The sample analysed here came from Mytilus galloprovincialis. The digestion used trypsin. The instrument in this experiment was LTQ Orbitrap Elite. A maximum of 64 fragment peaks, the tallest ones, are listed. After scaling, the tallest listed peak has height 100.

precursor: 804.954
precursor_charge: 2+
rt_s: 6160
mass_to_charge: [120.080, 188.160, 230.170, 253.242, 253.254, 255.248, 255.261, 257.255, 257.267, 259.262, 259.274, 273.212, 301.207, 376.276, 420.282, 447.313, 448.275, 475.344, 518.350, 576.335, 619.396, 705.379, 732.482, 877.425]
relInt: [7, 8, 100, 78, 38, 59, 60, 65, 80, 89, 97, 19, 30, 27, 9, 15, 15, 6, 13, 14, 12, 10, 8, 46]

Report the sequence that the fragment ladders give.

Precursor m/z = 804.954, charge = 2+, neutral mass = 1607.893 Da.

From the C-terminus, the y series, with water plus one proton (19.018) as its origin:
y1 376.276: +357.258 = K(+229.16)
y2 447.313: +71.037 = A
y3 518.350: +71.037 = A
y4 619.396: +101.046 = T
y5 732.482: +113.086 = L/I
Going from the last y ion to the whole peptide (MH+): 876.42 = residues not identified by this step

For the b series, read from the N-terminus and start from a proton (1.007):
b1 301.207: +300.200 = A with the terminal +229.16
b2 448.275: +147.068 = F
b3 576.335: +128.060 = Q
b4 705.379: +129.044 = E
b6 877.425: +172.046 = a mass that would fit D + G

These singly charged ions give only part of the sequence: (+229.16)-AFQE[172.046 Da]LTAAK(+229.16). Read L as L or I.

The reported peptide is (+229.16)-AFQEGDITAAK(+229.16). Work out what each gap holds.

172.046 = GD (calculated 172.048)
The peptide's calculated mass is 1607.892 Da.

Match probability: 99%
Peak identities: 230.170 (cleaved tag); 877.425 (b6); 301.207 (b1); 376.276 (y1); 273.212 (a1); 448.275 (b2); 447.313 (y2); 576.335 (b3); 518.350 (y3); 619.396 (y4); 705.379 (b4); 420.282 (a2); 732.482 (y5); 120.080 (imm(F))